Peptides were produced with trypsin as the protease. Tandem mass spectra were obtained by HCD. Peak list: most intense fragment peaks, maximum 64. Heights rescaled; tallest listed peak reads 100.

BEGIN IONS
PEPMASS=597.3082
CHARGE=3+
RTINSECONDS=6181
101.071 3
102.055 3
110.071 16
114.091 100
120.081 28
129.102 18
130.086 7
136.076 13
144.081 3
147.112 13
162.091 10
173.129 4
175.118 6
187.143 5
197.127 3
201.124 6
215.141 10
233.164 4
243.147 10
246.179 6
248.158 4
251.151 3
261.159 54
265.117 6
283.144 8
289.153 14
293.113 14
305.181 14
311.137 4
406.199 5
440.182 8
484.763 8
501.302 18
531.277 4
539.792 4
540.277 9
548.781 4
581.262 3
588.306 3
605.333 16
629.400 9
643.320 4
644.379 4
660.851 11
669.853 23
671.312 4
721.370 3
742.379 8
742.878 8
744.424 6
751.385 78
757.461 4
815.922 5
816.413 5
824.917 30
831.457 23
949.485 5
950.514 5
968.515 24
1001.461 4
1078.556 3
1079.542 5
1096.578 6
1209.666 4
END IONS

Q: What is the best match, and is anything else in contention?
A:
* [Acetyl]-VFYELQHSDKPVGTK: 99%

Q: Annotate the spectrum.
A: imm(Q) 101.071 | imm(E) 102.055 | imm(H) 110.071 | a1 114.091 | imm(F) 120.081 | y1-H2O 129.102 | y1-NH3 130.086 | imm(Y) 136.076 | y1 147.112 | int PV 197.127 | y2 248.158 | y5++ 251.151 | a2 261.159 | int YE-CO 265.117 | int FY-CO 283.144 | b2 289.153 | int YE 293.113 | y3 305.181 | int FY 311.137 | int YEL 406.199 | int FYE 440.182 | y9++ 484.763 | y5 501.302 | y10-H2O++ 539.792 | y10-NH3++ 540.277 | b4 581.262 | y11++ 605.333 | y6 629.400 | y12-H2O++ 660.851 | y12++ 669.853 | y13-H2O++ 742.379 | y13-NH3++ 742.878 | y7 744.424 | y13++ 751.385 | y14-H2O++ 815.922 | y14-NH3++ 816.413 | y14++ 824.917 | y8 831.457 | y9-H2O 950.514 | y9 968.515 | y10-H2O 1078.556 | y10-NH3 1079.542 | y10 1096.578 | y11 1209.666